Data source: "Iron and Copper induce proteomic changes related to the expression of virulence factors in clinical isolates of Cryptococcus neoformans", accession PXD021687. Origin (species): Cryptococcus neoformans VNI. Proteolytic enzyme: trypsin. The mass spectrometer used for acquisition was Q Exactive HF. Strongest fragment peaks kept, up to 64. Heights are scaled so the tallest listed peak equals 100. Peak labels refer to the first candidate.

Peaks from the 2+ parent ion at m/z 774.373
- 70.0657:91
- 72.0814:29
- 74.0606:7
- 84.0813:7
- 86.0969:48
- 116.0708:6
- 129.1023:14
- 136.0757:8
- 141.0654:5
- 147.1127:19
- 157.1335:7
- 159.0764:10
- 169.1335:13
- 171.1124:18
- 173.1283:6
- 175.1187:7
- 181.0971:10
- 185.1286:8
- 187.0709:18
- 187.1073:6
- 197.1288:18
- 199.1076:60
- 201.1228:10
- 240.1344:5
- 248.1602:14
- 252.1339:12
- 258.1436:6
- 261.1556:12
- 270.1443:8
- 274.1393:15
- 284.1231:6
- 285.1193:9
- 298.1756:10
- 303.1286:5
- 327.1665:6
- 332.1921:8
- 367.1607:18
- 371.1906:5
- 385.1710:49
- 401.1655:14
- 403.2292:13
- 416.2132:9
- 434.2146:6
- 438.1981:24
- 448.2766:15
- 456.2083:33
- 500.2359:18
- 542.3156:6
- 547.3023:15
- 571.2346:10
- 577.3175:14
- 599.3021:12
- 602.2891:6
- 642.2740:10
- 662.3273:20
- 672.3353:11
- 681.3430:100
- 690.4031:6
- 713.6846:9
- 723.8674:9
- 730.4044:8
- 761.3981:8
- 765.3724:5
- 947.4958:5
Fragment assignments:
mz,ion
147.11,y1 +K
248.16,y2 +T
448.28,y4 +SL
577.32,y5 +E
690.40,y6 +I
681.34,y13++
187.07,b2 +AD
284.12,b3 +P
385.17,b4 +T
456.21,b5 +A
571.23,b6 +D
642.27,b7 +A
129.10,y1-H2O
672.34,y13-H2O++
367.16,b4-H2O
438.20,b5-H2O
159.08,a2
765.37,precursor-H2O++
171.11,internal-PT-CO
173.13,internal-SL-CO
181.10,internal-PT-H2O
199.11,internal-PT
201.12,internal-SL
252.13,internal-PTA-H2O
270.14,internal-PTA
70.07,Imm-P
74.06,Imm-T
84.08,Imm-K-NH3
86.10,Imm-L/I
Candidates, best first:
  ADPTADASEIESLTK: 99%
Mods: none; Formula: C64H106N16O28; Theoretical neutral mass: 1546.7362 Da; Share of listed intensity explained: 65%; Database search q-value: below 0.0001; Organism: Cryptococcus neoformans; Precursor neutral mass: 1546.731 Da
Likely interfering peptide: VPTSDVSVVDLVC(+57.02)R (2+, m/z 773.40): y1 175.12, b2 197.13, b3 298.18, y3 434.21, b5 500.24, y4 547.30, b6 599.30, y5 662.33, y6 761.40, y8 947.50